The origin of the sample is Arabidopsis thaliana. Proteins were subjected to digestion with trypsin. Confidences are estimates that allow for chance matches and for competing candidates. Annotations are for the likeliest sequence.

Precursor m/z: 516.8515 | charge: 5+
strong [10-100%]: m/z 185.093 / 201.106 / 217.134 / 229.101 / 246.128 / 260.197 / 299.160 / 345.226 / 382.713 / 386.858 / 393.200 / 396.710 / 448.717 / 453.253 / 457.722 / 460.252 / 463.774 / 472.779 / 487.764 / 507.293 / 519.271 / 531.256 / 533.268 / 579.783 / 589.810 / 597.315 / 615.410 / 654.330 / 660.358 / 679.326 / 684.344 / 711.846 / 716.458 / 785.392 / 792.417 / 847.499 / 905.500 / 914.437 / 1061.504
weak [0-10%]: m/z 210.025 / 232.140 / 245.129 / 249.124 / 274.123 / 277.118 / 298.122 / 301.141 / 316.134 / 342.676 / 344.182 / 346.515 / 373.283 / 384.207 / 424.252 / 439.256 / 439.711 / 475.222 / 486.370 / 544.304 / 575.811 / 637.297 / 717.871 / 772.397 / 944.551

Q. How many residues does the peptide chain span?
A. 22 residues long.

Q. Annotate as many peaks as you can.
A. 232.140 (y2 +GR); 345.226 (y3 +L); 460.252 (y4 +D); 597.315 (y5 +H); 299.160 (y5^2); 684.344 (y6 +S); 342.676 (y6^2); 785.392 (y7 +T); 393.200 (y7^2); 914.437 (y8 +E); 457.722 (y8^2); 1061.504 (y9 +F); 531.256 (y9^2); 579.783 (y10^2 +P); 386.858 (y10^3); 637.297 (y11^2 +D); 679.326 (b6); 792.417 (b7 +L); 396.710 (b7^2); 905.500 (b8 +I); 453.253 (b8^2); 533.268 (b9^2 +C[+57.0215]); 589.810 (b10^2 +I); 654.330 (b11^2 +E); 711.846 (b12^2 +D); 448.717 (y8-18^2); 217.134 (int(PF-28)); 245.129 (int(PF)); 246.128 (int(IC[+57.0215]-28)); 249.124 (int(FE-28)); 274.123 (int(IC[+57.0215])); 277.118 (int(FE)); 475.222 (int(PFET))

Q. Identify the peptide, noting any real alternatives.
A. VGNDRHLIC[+57.0215]IEDPFETSHDLGR
Reliability: 99%
Lower-ranked matches: -